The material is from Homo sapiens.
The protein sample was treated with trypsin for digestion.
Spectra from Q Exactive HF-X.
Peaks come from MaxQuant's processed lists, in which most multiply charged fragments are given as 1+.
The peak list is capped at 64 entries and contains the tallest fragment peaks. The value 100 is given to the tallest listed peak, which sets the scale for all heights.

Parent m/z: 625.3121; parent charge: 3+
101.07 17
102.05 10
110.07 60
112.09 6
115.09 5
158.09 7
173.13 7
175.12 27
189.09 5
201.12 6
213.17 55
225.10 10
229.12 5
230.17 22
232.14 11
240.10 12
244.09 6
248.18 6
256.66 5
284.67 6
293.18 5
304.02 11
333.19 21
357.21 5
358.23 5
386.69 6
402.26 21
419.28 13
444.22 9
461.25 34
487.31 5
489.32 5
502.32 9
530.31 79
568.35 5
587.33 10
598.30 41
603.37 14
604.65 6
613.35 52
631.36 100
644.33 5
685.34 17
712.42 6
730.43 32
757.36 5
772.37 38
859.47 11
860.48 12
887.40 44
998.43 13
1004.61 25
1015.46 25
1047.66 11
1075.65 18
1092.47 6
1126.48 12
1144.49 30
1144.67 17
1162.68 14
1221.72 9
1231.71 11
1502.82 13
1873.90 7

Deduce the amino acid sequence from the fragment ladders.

The uncharged mass of the precursor at m/z 625.3121 (3+) is 1872.914 Da.

Starting from water plus a proton (19.018), the y series reads from the C-terminus:
y1 175.12: +156.10 = R
y2 232.14: +57.02 = G
y3 333.19: +101.05 = T
y4 461.25: +128.06 = Q
y5 598.30: +137.05 = H
y6 685.34: +87.04 = S
y7 772.37: +87.03 = S
y8 887.40: +115.03 = D
y9 1015.46: +128.06 = Q
y10 1144.49: +129.03 = E
Last y ion to whole peptide (MH+): 729.43 = an unread stretch

From the N-terminus, the b series, with one proton (1.007) as its origin:
b2 402.26: +401.25 = a gap consistent with A + T, after taking off the terminal +229.16
b3 530.31: +128.05 = Q
b4 631.36: +101.05 = T
b5 730.43: +99.07 = V
b6 859.47: +129.04 = E

Putting the steps together: <401.25>QTVEQDSSHQTGR. This is not a full sequence.

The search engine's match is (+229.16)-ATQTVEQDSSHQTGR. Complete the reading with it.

401.25 = (+229.16)-AT (calculated 401.248)
Calculated mass 1872.913 Da; observed 1872.914 Da.

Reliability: near certain
Annotated peaks: imm. Q at 101.07; imm. E at 102.05; imm. H at 110.07; imm. R-NH3 at 112.09; y_1-NH3 at 158.09; int(TV-CO) at 173.13; y_1 at 175.12; int(TV) at 201.12; int(SH) at 225.10; int(VE) at 229.12; cleaved tag at 230.17; y_2 at 232.14; int(QD) at 244.09; y_3 at 333.19; y_7^2 at 386.69; b_2 at 402.26; y_4-NH3 at 444.22; y_4 at 461.25; a_3 at 502.32; b_3 at 530.31; y_5 at 598.30; a_4 at 603.37; b_4-H2O at 613.35; b_4 at 631.36; y_6 at 685.34; b_5-H2O at 712.42; b_5 at 730.43; y_7 at 772.37; b_6 at 859.47; b_6 13C at 860.48; y_8 at 887.40; y_9-NH3 at 998.43; y_9 at 1015.46; y_10-H2O at 1126.48; y_10 at 1144.49